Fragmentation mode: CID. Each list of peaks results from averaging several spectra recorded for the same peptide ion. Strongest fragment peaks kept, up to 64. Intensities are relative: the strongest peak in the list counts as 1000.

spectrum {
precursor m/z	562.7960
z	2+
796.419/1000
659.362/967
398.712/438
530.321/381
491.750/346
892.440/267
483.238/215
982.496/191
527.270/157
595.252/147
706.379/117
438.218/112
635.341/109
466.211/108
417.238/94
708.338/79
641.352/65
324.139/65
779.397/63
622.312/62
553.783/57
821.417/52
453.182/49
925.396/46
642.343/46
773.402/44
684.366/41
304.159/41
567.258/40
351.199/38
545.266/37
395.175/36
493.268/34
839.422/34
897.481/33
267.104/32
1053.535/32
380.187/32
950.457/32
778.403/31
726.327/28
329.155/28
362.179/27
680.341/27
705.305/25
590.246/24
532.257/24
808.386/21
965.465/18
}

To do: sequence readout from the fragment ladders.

The neutral mass calculated from the precursor m/z 562.7960 and charge 2+ is 1123.577 Da.

y ions, from the C-terminus, starting at water plus a proton (19.018):
y2 304.159: +285.141 = a gap that could be E + R, or V + W
y3 417.238: +113.079 = L/I
y4 530.321: +113.083 = L/I
y5 659.362: +129.041 = E
y6 796.419: +137.057 = H
y7 982.496: +186.077 = W
y8 1053.535: +71.039 = A
From the end of the y ladder to the whole peptide (MH+): 71.05 = A

The b-ion series, read from the N-terminus, with a start of 1.007 (one proton):
b 329.155: +328.148 = a gap of unknown composition
b 466.211: +137.056 = H
b 595.252: +129.041 = E
b 708.338: +113.086 = L/I
b 821.417: +113.079 = L/I
b 950.457: +129.040 = E
End of the b ladder to MH+ - H2O: 156.12 = R

The peptide AAWHELIER is the match, with a theoretical mass of 1123.577 Da. The masses do not tell L from I, so that choice is not read from the ladders.

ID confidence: very high, 99%
Assigned peaks: 267.104 [internal HE] | 304.159 [y2+] | 324.139 [internal WH] | 329.155 [b3+] | 362.179 [internal HEL-H2O] | 380.187 [internal HEL] | 395.175 [internal AWH] | 398.712 [y6++] | 417.238 [y3+] | 438.218 [a4+] | 453.182 [internal WHE] | 466.211 [b4+] | 483.238 [y7-NH3++] | 491.750 [y7++] | 493.268 [internal HELI] | 527.270 [y8++] | 530.321 [y4+] | 553.783 [precursor-H2O++] | 567.258 [a5+] | 595.252 [b5+] | 641.352 [y5-H2O+] | 659.362 [y5+] | 680.341 [a6+] | 708.338 [b6+] | 778.403 [y6-H2O+] | 779.397 [y6-NH3+] | 796.419 [y6+] | 821.417 [b7+] | 950.457 [b8+] | 965.465 [y7-NH3+] | 982.496 [y7+] | 1053.535 [y8+]